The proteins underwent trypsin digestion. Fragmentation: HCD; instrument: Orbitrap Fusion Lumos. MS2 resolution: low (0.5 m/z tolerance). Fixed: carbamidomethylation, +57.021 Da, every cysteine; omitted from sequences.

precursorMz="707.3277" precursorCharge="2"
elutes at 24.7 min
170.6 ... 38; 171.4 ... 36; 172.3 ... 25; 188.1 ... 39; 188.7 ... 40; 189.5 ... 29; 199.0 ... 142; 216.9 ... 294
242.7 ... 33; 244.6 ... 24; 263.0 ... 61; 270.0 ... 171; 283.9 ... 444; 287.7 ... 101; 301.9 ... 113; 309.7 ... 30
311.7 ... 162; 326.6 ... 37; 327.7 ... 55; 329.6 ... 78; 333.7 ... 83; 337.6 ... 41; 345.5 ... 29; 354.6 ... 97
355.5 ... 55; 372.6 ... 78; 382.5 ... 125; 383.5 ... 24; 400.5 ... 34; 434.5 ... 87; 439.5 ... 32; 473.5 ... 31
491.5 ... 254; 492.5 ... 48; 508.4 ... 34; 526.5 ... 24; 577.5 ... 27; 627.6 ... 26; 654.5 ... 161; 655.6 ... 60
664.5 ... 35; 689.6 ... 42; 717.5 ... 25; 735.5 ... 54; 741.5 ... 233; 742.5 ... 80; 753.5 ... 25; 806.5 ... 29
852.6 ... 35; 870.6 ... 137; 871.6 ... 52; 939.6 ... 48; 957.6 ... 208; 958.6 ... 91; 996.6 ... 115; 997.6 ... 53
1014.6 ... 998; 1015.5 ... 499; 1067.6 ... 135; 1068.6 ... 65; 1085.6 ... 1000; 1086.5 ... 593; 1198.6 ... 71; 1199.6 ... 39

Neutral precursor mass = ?
The calculation (m/z − 1.00728) × 2 returns 1412.641 Da.

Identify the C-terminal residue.
Lysine (K).

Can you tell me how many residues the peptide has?
Peptide length = 15 residues.

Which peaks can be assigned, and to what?
b5-H2O: 382.5
b5-H2O M+1: 383.5
b5: 400.5
y4: 434.5
b6-H2O: 439.5
y5-H2O: 473.5
y5: 491.5
y5 M+1: 492.5
b7-H2O: 526.5
y6: 654.5
y7: 741.5
y8-H2O: 852.6
y8: 870.6
y8 M+1: 871.6
y9-H2O: 939.6
y9: 957.6
y9 M+1: 958.6
y10-H2O: 996.6
y10: 1014.6
y10 M+1: 1015.5
y11-H2O: 1067.6
y11: 1085.6
y11 M+1: 1086.5

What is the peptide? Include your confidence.
1. GGTIAGSESYGTADK: 0.99

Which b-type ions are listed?
b5.